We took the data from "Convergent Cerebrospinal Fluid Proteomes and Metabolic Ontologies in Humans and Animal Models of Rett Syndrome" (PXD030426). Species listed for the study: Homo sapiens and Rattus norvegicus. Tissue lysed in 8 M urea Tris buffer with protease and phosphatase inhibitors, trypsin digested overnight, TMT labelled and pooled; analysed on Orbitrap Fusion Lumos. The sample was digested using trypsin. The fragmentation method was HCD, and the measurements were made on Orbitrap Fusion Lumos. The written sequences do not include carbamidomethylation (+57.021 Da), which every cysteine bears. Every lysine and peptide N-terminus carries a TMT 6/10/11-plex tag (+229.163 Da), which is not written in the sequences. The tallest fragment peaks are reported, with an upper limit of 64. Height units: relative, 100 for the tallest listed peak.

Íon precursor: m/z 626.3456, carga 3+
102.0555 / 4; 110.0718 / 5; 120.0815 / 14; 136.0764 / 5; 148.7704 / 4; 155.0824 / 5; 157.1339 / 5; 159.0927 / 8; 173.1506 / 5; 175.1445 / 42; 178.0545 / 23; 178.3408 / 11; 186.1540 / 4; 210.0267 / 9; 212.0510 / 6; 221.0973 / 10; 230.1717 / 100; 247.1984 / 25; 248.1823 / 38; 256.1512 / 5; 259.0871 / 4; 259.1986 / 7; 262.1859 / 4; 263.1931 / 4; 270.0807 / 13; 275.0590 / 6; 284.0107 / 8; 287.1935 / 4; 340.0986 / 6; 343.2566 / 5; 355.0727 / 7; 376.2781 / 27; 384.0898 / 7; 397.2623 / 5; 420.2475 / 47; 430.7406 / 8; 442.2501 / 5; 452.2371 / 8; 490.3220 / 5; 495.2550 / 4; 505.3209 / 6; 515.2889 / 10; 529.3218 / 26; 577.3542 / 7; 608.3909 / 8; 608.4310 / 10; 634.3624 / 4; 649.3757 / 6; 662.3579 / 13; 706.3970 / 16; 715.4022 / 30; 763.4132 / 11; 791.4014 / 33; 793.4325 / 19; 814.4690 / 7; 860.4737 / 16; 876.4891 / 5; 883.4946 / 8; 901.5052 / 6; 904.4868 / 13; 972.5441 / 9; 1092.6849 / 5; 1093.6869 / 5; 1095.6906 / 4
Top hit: GPMFELLPGESNK
Est. probability: 99%
Could also be: none close
Formula: C79[13C]8H139N17[15N]2O24S
Calculated mass: 1876.0170 Da
Precursor mass error: -1.1 ppm
Cleavages seen: 11 of 12
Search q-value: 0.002
Protein: Serglycin (SRGN, P10124)
Annotation:
mz,ion
102.06,immonium E
120.08,immonium F
230.17,tag ion
259.20,a(1)+
287.19,b(1)+
376.28,y(1)+
430.74,y(6)++
490.32,y(2)+
515.29,b(3)+
577.35,y(3)+
634.36,a(4)+
662.36,b(4)+
706.40,y(4)+
763.41,y(5)+
791.40,b(5)+
860.47,y(6)+
876.49,a(6)+
904.49,b(6)+